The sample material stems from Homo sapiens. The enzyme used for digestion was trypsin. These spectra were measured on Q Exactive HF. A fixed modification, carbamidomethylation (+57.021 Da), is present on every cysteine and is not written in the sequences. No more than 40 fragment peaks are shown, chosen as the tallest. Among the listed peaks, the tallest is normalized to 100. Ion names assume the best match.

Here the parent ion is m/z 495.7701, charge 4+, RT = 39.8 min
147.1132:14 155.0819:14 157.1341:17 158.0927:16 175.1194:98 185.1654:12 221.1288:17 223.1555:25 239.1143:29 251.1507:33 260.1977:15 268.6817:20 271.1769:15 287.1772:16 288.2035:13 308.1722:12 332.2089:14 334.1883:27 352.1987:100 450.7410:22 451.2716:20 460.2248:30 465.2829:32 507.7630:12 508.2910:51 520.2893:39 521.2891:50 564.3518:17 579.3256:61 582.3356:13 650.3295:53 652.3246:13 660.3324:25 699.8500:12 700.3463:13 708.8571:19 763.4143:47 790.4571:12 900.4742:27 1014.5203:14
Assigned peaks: {"175.1194": "y1 +R", "521.2891": "y4 +SMK", "650.3295": "y5 +E", "763.4143": "y6 +L", "900.4742": "y7 +H", "450.7410": "y7++", "1014.5203": "y8 +N", "507.7630": "y8++", "660.3324": "y11++ +GTF", "708.8571": "y12++ +P", "352.1987": "b3 +ITH", "465.2829": "b4 +L", "564.3518": "b5 +V", "158.0927": "y1-NH3", "699.8500": "y12-H2O++", "700.3463": "y12-NH3++", "334.1883": "b3-H2O", "155.0819": "internal-PG", "223.1555": "internal-HL-CO", "239.1143": "internal-TH", "251.1507": "internal-HL"}
Top candidate: ITHLVPGTFNHLESMKR (confidence 99%)
Chemical formula: C88H142N26O24S | Monoisotopic mass: 1979.0411 Da | Precursor error: +5.1 ppm | Explained intensity: 63% | Cleavages seen: 10 of 16 | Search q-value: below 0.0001 | Organism: Homo sapiens | Order not fixed by the main ion series: I1-H3, G7-F9, S14-K16